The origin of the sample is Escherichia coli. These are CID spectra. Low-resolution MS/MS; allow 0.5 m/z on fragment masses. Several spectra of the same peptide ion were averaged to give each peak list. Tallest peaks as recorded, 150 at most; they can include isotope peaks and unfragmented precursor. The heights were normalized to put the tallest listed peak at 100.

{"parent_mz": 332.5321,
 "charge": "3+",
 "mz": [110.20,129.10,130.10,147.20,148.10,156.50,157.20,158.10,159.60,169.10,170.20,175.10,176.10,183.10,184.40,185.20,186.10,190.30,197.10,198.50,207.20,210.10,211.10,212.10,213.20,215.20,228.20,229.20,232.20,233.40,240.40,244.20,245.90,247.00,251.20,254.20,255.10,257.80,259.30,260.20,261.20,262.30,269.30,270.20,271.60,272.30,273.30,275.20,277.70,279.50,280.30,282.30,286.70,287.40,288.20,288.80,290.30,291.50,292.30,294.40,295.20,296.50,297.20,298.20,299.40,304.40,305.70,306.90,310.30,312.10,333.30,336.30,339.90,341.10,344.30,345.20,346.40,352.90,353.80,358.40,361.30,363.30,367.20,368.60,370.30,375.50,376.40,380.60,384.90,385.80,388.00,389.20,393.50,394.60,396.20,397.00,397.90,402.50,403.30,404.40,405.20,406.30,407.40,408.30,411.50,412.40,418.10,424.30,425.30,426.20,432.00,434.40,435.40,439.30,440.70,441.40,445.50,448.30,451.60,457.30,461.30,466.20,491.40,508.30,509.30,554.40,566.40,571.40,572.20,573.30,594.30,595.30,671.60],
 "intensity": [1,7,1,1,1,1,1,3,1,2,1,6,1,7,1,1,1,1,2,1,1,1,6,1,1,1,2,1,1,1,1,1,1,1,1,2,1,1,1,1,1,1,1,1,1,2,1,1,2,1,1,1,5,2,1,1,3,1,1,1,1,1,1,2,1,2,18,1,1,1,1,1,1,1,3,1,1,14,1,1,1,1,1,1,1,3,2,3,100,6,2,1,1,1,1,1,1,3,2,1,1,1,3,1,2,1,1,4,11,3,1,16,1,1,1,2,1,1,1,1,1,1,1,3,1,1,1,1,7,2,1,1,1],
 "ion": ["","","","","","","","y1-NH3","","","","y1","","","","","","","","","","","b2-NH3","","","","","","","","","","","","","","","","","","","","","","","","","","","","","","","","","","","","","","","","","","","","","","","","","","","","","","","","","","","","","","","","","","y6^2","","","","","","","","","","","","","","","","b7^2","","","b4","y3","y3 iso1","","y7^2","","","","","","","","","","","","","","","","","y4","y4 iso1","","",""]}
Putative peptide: KVPVM[Oxidation]IHR - firm
Calculated monoisotopic mass: 994.5746 Da
Matched intensity: 47%
Taxon: Escherichia coli
Order not shown by the fragments: P3-V4, I6-H7